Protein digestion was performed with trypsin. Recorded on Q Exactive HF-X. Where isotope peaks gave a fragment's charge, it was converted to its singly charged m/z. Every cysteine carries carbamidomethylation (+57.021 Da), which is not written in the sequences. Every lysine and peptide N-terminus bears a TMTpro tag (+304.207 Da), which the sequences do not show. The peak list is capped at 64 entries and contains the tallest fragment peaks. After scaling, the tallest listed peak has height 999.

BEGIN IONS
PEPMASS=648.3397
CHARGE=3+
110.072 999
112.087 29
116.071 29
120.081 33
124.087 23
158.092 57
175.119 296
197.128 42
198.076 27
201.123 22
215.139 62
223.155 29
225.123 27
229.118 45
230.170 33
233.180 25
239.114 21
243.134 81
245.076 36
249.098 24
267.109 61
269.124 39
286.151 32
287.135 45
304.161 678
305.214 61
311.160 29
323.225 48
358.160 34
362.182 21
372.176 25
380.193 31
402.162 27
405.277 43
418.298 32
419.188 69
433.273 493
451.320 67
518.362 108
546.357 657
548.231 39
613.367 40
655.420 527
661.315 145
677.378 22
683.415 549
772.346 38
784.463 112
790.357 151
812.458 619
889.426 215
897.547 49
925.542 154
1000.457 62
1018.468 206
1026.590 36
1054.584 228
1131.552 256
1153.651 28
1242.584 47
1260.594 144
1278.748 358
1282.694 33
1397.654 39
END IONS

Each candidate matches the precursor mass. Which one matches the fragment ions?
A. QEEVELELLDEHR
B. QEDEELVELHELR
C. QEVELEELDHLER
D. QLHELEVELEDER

D, peptide QLHELEVELEDER. Per candidate, the matched b and y ions number 2 for A, 2 for B, 3 for C and 19 for D.

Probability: 99%
Annotated peaks:
imm H 110.072
imm R-NH3 112.087
y1-NH3 158.092
y1 175.119
EV-CO internal 201.123
EL-CO internal 215.139
EL-H2O internal 225.123
EV internal 229.118
HE-CO internal 239.114
EL internal 243.134
ED internal 245.076
HE-H2O internal 249.098
HE internal 267.109
y2-H2O 286.151
y2-NH3 287.135
y2 304.161
whole tag 305.214
EVE internal 358.160
LHE-H2O internal 362.182
ELE internal 372.176
LHE internal 380.193
y3-NH3 402.162
a1 405.277
y3 419.188
b1 433.273
a2 518.362
b2 546.357
y4 548.231
a3 655.420
y5 661.315
b3 683.415
y6-H2O 772.346
a4 784.463
y6 790.357
b4 812.458
y7 889.426
a5 897.547
b5 925.542
y8-H2O 1000.457
y8 1018.468
a6 1026.590
b6 1054.584
y9 1131.552
b7 1153.651
y10-H2O 1242.584
y10 1260.594
b8 1282.694
y11 1397.654